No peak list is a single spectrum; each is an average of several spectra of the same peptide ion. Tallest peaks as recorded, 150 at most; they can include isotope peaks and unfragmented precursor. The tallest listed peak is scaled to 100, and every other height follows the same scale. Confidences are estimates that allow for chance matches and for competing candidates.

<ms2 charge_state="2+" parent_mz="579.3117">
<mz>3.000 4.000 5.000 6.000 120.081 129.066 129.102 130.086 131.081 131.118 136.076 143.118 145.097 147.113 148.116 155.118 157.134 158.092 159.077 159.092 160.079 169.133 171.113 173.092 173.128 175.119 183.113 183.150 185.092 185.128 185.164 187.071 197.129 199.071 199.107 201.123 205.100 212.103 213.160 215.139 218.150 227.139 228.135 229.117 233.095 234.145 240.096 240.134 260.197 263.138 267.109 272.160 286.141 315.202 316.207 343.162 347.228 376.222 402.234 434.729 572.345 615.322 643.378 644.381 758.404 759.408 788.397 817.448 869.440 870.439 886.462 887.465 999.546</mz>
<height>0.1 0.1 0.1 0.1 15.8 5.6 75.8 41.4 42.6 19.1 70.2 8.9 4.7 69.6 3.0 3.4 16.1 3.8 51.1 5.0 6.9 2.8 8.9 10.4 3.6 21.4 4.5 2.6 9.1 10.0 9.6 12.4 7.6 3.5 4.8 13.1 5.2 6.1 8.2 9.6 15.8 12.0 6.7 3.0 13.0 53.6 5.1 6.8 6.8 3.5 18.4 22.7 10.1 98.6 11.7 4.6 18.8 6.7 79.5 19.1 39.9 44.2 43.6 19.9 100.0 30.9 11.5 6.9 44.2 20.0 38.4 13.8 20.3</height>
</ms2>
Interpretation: SALQDAGISPAK
Confidence: 0.99
PTMs: none | Calculated mass: 1156.6088 Da | From protein: 3',5'-cyclic adenosine monophosphate phosphodiesterase CpdA (cpdA, P0AEW4) | Protein positions: 103-114
Fragment ions: 129.066 is int. AG, 129.102 is y1-H2O, 130.086 is y1-NH3, 131.081 is a2, 143.118 is int. GI-CO, 147.113 is y1, 148.116 is y1 M+1, 157.134 is int. AL-CO, 159.077 is b2, 160.079 is b2 M+1, 171.113 is int. GI, 185.092 is int. SP, 185.128 is int. AL, 187.071 is int. DA, 201.123 is y2-NH3, 218.150 is y2, 272.160 is b3, 315.202 is y3, 316.207 is y3 M+1, 402.234 is y4, 434.729 is y9-H2O(2+), 572.345 is y6, 643.378 is y7, 644.381 is y7 M+1, 758.404 is y8, 759.408 is y8 M+1, 869.440 is y9-NH3, 870.439 is y9-NH3 M+1, 886.462 is y9, 887.465 is y9 M+1, 999.546 is y10

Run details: In terms of species, the sample is from Escherichia coli. Spectra were acquired by HCD fragmentation.